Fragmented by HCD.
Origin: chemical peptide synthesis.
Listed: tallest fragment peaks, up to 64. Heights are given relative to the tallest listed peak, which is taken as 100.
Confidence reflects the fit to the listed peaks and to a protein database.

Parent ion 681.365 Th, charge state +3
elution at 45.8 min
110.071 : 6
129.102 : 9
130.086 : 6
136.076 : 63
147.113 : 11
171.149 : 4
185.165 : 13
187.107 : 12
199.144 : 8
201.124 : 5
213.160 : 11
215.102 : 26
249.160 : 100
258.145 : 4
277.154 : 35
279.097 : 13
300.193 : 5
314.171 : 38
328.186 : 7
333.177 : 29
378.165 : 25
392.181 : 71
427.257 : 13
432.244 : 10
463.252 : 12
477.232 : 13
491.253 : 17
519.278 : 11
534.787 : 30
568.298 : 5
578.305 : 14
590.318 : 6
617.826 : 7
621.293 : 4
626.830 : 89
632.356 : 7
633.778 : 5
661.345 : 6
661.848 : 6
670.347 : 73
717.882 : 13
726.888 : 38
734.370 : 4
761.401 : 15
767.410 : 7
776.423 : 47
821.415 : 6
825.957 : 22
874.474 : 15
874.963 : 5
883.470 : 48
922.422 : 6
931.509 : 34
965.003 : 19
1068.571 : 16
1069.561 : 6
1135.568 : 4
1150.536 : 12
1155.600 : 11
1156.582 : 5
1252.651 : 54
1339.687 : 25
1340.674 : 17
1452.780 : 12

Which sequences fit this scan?
IYDVVLSPSHGIELSVGEK
ID confidence: firm, 99%

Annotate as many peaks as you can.
249.160	a2
626.830	y12(2+)
670.347	y13(2+)
392.181	b3
136.076	immonium Y
1252.651	y12
883.470	y17(2+)
776.423	y15(2+)
314.171	DVV internal
726.888	y14(2+)
277.154	b2
931.509	y9
534.787	y10(2+)
333.177	y3
215.102	DV internal
1339.687	y13
378.165	YDV internal
825.957	y16(2+)
965.003	y18(2+)
491.253	b4
1068.571	y10
761.401	y7
578.305	y11(2+)
717.882	y14-18(2+)
185.165	VL-28 internal
279.097	YD internal
477.232	YDVV internal
427.257	DVVL internal
463.252	a4
187.107	SV internal
1452.780	y14
213.160	VL internal
147.113	y1
1155.600	y11
519.278	y5
432.244	y4
129.102	y1-18
199.144	VV internal
632.356	y6
767.410	y15-18(2+)
617.826	y12-18(2+)
110.071	immonium H
661.848	y13-18(2+)+i
590.318	b5
130.086	y1-17
661.345	y13-18(2+)
300.193	VLS internal
201.124	LS internal
874.963	b17-18(2+)
258.145	y2-18
171.149	VV-28 internal

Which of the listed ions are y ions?
y1, y3, y4, y5, y6, y7, y9, y10, y11, y12, y13, y14, y15, y16, y17 and y18.

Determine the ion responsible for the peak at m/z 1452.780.
m/z 1452.780 is assigned as y14, that is, the last 14 residues (LSPSHGIELSVGEK), charge 1+.

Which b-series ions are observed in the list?
b2, b3, b4 and b5.